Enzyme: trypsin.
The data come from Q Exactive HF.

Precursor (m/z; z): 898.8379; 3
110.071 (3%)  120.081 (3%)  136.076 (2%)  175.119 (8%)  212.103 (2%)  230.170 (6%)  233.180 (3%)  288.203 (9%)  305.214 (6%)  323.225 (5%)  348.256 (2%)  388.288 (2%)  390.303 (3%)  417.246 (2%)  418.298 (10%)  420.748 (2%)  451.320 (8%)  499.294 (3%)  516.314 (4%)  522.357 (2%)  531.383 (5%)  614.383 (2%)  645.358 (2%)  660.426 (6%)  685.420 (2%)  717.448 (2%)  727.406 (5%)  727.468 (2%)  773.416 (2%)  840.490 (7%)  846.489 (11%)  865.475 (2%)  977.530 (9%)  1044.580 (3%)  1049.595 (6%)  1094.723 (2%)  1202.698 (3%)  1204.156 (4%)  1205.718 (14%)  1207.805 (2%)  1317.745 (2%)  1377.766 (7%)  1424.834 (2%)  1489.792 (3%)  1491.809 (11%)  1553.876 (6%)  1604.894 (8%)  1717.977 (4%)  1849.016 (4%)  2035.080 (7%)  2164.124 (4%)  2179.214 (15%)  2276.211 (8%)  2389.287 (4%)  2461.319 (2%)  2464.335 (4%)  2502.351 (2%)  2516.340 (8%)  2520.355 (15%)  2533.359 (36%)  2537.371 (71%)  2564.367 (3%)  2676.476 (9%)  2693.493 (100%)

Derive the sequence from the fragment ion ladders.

For precursor m/z 898.8379 and charge 3+: neutral mass 2693.492 Da.

y ladder from the C-terminus, baseline water + proton = 19.018:
y1 175.119: +156.101 = R
y2 288.203: +113.084 = L/I
y3 417.246: +129.043 = E
y4 516.314: +99.068 = V
y5 645.358: +129.044 = E
y6 773.416: +128.058 = Q
y7 1205.718: +432.302 = K(+304.21)
y9 1377.766: +172.048 = possibly D + G (order not shown)
y10 1491.809: +114.043 = N
y11 1604.894: +113.085 = L/I
y12 1717.977: +113.083 = L/I
y13 1849.016: +131.039 = M
y ion 2035.080: +186.064 = possibly W, or A + D, or E + G (order not shown)
y ion 2164.124: +129.044 = E
Gap from the last y ion to MH+: 530.38 = maybe L/I + L/I, after taking off the terminal +304.21

b series from the N-terminal end, starting value H+ (1.007):
b1 418.298: +417.291 = L/I with the terminal +304.21
b2 531.383: +113.085 = L/I
b3 660.426: +129.043 = E
b4 717.448: +57.022 = G
b5 846.489: +129.041 = E
b6 977.530: +131.041 = M
b ion 1317.745: +340.215 = an open gap
b ion 1489.792: +172.047 = possibly D + G (order not shown)

So far the sequence reads [TMTpro]-LLEGEMLLN[172.047]K[TMTpro]QEVELR, with masses in place of the unread parts. I and L are not distinguished.

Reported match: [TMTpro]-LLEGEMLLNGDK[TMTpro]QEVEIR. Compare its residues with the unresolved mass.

The gap of 172.047 is GD, calculated 172.048.
Whole peptide: calculated 2693.492 Da, measured 2693.492.

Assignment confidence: high, 99%
Matched peaks: 175.119 is y1 | 288.203 is y2 | 417.246 is y3 | 516.314 is y4 | 645.358 is y5 | 773.416 is y6 | 1205.718 is y7 | 1377.766 is y9 | 1491.809 is y10 | 1604.894 is y11 | 1717.977 is y12 | 1849.016 is y13 | 2035.080 is y15 | 2164.124 is y16 | 418.298 is b1 | 531.383 is b2 | 660.426 is b3 | 717.448 is b4 | 846.489 is b5 | 977.530 is b6 | 1317.745 is b9 | 1489.792 is b11 | 1204.156 is b16^2 | 2389.287 is b16-H2O | 390.303 is a1 | 305.214 is cleaved tag